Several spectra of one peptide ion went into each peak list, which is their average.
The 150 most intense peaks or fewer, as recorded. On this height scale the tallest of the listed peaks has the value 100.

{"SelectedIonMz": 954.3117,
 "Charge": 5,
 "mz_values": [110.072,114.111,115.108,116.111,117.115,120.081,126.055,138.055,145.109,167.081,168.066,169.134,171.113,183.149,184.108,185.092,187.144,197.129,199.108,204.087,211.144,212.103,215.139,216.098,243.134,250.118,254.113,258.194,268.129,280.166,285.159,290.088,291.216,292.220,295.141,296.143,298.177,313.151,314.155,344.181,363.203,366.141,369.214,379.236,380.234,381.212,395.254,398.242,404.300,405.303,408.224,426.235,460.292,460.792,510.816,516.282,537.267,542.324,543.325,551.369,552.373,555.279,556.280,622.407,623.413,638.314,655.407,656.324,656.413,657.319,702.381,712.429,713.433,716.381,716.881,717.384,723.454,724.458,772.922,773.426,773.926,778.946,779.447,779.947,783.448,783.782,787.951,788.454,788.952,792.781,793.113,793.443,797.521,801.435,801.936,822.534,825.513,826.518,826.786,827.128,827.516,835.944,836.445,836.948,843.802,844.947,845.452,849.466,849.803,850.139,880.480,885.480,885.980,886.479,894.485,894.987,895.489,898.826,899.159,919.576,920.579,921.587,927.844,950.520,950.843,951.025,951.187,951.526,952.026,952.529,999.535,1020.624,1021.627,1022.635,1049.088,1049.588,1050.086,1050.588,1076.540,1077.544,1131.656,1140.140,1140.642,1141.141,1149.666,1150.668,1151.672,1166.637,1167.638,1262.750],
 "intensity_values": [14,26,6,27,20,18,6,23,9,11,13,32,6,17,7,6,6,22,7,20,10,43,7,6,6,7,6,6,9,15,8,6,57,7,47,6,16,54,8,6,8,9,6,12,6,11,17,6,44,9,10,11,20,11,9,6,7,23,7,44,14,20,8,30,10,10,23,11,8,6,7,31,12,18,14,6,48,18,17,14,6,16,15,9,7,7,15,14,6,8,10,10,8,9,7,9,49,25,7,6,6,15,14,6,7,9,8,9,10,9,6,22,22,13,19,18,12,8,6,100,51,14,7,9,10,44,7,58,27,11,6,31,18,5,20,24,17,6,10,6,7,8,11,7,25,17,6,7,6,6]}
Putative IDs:
* (+144.10)-LHFLGIPEDQHLGSVLPVLS(+79.97)PTSFSSPLPNTLETPVTAFLK(+144.10), tentative
* (+144.10)-LHFLGIPEDQHLGSVLPVLSPTSFSS(+79.97)PLPNTLETPVTAFLK(+144.10), speculative
* (+144.10)-LHFLGIPEDQHLGSVLPVLSPTSFS(+79.97)SPLPNTLETPVTAFLK(+144.10), speculative
* (+144.10)-LHFLGIPEDQHLGSVLPVLSPTS(+79.97)FSSPLPNTLETPVTAFLK(+144.10), speculative
Protein match: Nestin (Nes, Q6P5H2)
Species: Mus musculus
Marked peaks, taking the likeliest candidate:
m/z 291.216: y1
m/z 404.300: y2
m/z 551.369: y3
m/z 622.407: y4
m/z 723.454: y5
m/z 919.576: y7
m/z 460.292: y7^2+
m/z 1020.624: y8
m/z 510.816: y8^2+
m/z 1149.666: y9
m/z 1262.750: y10
m/z 787.951: y13^2+
m/z 258.194: b1
m/z 395.254: b2
m/z 542.324: b3
m/z 655.407: b4
m/z 712.429: b5
m/z 825.513: b6
m/z 1166.637: b9
m/z 716.381: b11^2+
m/z 772.922: b12^2+
m/z 801.435: b13^2+
m/z 844.947: b14^2+
m/z 894.485: b15^2+
m/z 951.025: b16^2+
m/z 1049.088: b18^2+
m/z 1131.656: y9-18
m/z 778.946: y13-18^2+
m/z 835.944: b14-18^2+
m/z 885.480: b15-18^2+
m/z 1140.140: b20-98^2+
m/z 797.521: a6
m/z 167.081: internal-SP-18
m/z 169.134: internal-PV-28
m/z 171.113: internal-LG
m/z 183.149: internal-IP-28
m/z 184.108: internal-PN-28
m/z 185.092: internal-SP
m/z 187.144: internal-TL-28
m/z 197.129: internal-PV
m/z 199.108: internal-PT
m/z 211.144: internal-IP
m/z 212.103: internal-PN
m/z 215.139: internal-TL
m/z 216.098: internal-NT
m/z 243.134: internal-LE
m/z 280.166: internal-SPL-18
m/z 295.141: internal-PNT-18
m/z 298.177: internal-SPL
m/z 313.151: internal-PNT
m/z 344.181: internal-TLE
m/z 369.214: internal-PVTA
m/z 426.235: internal-LPNT
m/z 516.282: internal-PVTAF
m/z 555.279: internal-PNTLE
m/z 656.324: internal-PNTLET
m/z 110.072: imm. H
m/z 120.081: imm. F
m/z 145.109: cleaved tag
m/z 114.111: tag reporter
m/z 115.108: tag reporter
m/z 116.111: tag reporter
m/z 117.115: tag reporter
m/z 292.220: y1 13C
m/z 296.143: internal-PNT-18 13C
m/z 314.155: internal-PNT 13C
m/z 405.303: y2 13C
m/z 460.792: y7^2+ 13C
m/z 543.325: b3 13C
m/z 552.373: y3 13C
m/z 556.280: internal-PNTLE 13C
m/z 623.413: y4 13C
m/z 656.413: b4 13C
m/z 657.319: internal-PNTLET 13C
m/z 713.433: b5 13C
m/z 716.881: b11^2+ 13C
m/z 717.384: b11^2+ 13C2
m/z 724.458: y5 13C
m/z 773.426: b12^2+ 13C
m/z 773.926: b12^2+ 13C2
m/z 779.447: y13-18^2+ 13C
m/z 779.947: y13-18^2+ 13C2
m/z 788.454: y13^2+ 13C
m/z 788.952: y13^2+ 13C2
m/z 801.936: b13^2+ 13C
m/z 826.518: b6 13C
m/z 827.516: b6 13C2
m/z 836.445: b14-18^2+ 13C
m/z 836.948: b14-18^2+ 13C2
m/z 845.452: b14^2+ 13C
m/z 885.980: b15-18^2+ 13C
m/z 886.479: b15-18^2+ 13C2
m/z 894.987: b15^2+ 13C
m/z 895.489: b15^2+ 13C2
m/z 920.579: y7 13C
m/z 921.587: y7 13C2
m/z 951.526: b16^2+ 13C
m/z 952.026: b16^2+ 13C2
m/z 952.529: b16^2+ 13C3
m/z 1021.627: y8 13C
m/z 1022.635: y8 13C2
m/z 1049.588: b18^2+ 13C
m/z 1050.086: b18^2+ 13C2
m/z 1050.588: b18^2+ 13C3
m/z 1140.642: b20-98^2+ 13C
m/z 1141.141: b20-98^2+ 13C2
m/z 1150.668: y9 13C
m/z 1151.672: y9 13C2
m/z 1167.638: b9 13C

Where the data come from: The sample was obtained from Mus musculus. The fragmentation method was HCD.